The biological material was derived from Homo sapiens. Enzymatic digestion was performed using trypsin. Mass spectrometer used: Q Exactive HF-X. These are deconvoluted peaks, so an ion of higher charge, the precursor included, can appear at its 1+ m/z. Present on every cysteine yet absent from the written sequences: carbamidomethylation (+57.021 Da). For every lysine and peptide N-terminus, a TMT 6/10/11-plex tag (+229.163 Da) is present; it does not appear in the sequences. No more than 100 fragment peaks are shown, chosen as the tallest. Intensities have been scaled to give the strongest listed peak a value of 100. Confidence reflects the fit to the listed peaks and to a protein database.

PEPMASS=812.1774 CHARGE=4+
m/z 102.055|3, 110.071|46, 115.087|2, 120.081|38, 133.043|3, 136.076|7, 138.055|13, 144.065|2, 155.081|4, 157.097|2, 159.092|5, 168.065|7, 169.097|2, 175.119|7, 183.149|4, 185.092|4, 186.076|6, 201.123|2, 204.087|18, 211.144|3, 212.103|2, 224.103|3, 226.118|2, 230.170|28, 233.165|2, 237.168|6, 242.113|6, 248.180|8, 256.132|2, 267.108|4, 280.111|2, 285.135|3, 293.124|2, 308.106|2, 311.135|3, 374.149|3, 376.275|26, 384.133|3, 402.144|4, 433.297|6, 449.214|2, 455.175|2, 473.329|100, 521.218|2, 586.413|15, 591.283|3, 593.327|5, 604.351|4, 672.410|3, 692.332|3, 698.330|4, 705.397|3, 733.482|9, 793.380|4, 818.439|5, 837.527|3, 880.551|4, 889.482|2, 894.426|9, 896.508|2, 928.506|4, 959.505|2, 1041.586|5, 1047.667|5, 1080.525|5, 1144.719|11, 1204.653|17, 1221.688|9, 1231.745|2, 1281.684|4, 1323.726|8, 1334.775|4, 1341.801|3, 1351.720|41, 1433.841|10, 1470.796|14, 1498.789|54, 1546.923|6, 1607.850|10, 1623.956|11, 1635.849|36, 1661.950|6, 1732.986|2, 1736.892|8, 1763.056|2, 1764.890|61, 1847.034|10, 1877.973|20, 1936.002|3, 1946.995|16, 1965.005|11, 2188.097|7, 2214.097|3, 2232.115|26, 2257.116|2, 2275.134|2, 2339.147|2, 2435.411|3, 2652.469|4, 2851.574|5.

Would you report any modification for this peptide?
No.

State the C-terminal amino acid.
K, lysine.

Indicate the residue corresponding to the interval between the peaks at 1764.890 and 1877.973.
The gap amounts to 113.083; the matching residue is leucine or isoleucine (L/I) at residue mass 113.084.

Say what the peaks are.
376.275 → y_1
473.329 → y_2
237.168 → y_2++
586.413 → y_3
733.482 → y_4
880.551 → y_5
1281.684 → y_9
928.506 → b_6
1041.586 → b_7
1204.653 → b_8
1351.720 → b_9
1498.789 → b_10
1635.849 → b_11
1764.890 → b_12
1877.973 → b_13
1965.005 → b_14
1946.995 → b_14-H2O
2188.097 → b_17-H2O
1323.726 → a_9
1470.796 → a_10
1607.850 → a_11
1736.892 → a_12
155.081 → PG internal
157.097 → SP-CO internal
183.149 → LP-CO internal
185.092 → SP internal
201.123 → LS internal
211.144 → LP internal
224.103 → SPG-H2O internal
242.113 → SPG internal
267.108 → HE internal
280.111 → CF-CO internal
285.135 → FH internal
308.106 → CF internal
402.144 → PGSC internal
455.175 → CFF internal
102.055 → E immonium
110.071 → H immonium
120.081 → F immonium
133.043 → C(cam) immonium
136.076 → Y immonium
230.170 → intact tag

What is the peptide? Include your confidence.
IGRDQELYFFHELSPGSCFFLPK
Conf.: almost certain, 99%